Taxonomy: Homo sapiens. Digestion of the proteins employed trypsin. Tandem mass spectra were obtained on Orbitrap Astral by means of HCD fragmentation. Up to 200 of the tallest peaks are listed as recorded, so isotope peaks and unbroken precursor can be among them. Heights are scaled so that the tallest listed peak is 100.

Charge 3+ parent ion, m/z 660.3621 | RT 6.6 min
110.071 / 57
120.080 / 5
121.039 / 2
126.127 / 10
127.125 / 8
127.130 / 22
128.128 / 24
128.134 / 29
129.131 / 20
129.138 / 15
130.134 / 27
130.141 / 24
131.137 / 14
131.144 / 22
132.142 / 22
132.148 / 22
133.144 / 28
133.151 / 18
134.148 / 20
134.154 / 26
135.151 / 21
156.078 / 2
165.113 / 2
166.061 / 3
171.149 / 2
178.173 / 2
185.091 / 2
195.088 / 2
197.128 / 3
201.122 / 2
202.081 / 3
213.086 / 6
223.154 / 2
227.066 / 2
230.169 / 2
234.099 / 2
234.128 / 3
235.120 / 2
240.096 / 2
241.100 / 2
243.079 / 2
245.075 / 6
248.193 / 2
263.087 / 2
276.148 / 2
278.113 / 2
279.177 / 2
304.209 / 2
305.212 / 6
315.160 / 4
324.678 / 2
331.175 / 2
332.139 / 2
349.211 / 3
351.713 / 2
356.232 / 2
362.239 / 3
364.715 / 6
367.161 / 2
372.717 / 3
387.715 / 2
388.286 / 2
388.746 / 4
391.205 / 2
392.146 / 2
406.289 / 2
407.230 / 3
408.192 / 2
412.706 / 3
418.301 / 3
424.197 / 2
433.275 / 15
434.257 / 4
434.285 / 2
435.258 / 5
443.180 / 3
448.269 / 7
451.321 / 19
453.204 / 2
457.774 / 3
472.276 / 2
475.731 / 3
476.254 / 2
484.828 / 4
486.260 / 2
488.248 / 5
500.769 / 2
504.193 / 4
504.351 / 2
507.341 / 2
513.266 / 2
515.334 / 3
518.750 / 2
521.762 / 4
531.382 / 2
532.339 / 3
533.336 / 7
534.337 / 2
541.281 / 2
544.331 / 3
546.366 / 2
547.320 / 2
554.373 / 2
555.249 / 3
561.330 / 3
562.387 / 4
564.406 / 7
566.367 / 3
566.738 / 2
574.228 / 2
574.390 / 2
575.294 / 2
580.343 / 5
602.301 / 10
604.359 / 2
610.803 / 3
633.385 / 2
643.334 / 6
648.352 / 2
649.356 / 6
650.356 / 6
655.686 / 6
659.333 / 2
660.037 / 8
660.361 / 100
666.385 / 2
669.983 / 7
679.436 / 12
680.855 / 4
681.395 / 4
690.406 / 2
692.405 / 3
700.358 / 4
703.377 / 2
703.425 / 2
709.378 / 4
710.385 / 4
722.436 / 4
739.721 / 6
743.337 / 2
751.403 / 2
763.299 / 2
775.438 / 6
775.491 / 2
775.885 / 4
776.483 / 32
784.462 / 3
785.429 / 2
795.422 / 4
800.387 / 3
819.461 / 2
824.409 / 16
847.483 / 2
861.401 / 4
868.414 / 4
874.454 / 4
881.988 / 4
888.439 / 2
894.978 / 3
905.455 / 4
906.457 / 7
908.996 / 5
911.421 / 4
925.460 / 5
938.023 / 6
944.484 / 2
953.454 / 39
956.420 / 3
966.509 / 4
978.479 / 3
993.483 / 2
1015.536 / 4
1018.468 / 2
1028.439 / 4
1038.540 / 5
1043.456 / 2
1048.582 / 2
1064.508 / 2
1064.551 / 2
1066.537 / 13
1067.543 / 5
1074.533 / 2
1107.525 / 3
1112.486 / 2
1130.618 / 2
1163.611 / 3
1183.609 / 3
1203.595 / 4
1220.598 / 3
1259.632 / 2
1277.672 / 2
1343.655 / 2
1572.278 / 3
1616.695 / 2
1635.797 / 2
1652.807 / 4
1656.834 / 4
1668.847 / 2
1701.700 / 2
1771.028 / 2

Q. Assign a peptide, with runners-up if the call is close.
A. (tmtpro)-QFEDELHPDLK(tmtpro), high, 99%

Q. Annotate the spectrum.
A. 110.071: Imm-H, 120.080: Imm-F, 126.127: reporter, 127.125: reporter, 127.130: reporter, 128.128: reporter, 128.134: reporter, 129.131: reporter, 129.138: reporter, 130.134: reporter, 130.141: reporter, 131.137: reporter, 131.144: reporter, 132.142: reporter, 132.148: reporter, 133.144: reporter, 133.151: reporter, 134.148: reporter, 134.154: reporter, 135.151: reporter, 185.091: PD-CO internal, 213.086: PD internal, 227.066: ED-H2O internal, 235.120: HP internal, 245.075: ED internal, 305.212: intact tag, 388.746: y4(2+), 392.146: FED internal, 433.275: b1, 448.269: y5-H2O(2+), 451.321: y1, 564.406: y2, 580.343: b2, 602.301: b7(2+), 660.361: parent(3+), 679.436: y3, 681.395: a3, 709.378: b3, 710.385: b3 iso1, 776.483: y4, 824.409: b4, 925.460: a5, 953.454: b5, 1038.540: a6, 1066.537: b6, 1067.543: b6 iso1, 1203.595: b7

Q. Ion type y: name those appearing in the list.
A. y1, y2, y3 and y4.

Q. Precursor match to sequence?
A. The theoretical value, m/z 660.3625, yields a relative error of -0.6 ppm.

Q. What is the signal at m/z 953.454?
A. The peak at m/z 953.454 belongs to b5, i.e. the first 5 residues (QFEDE), charge 1+.

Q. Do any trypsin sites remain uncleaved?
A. Zero.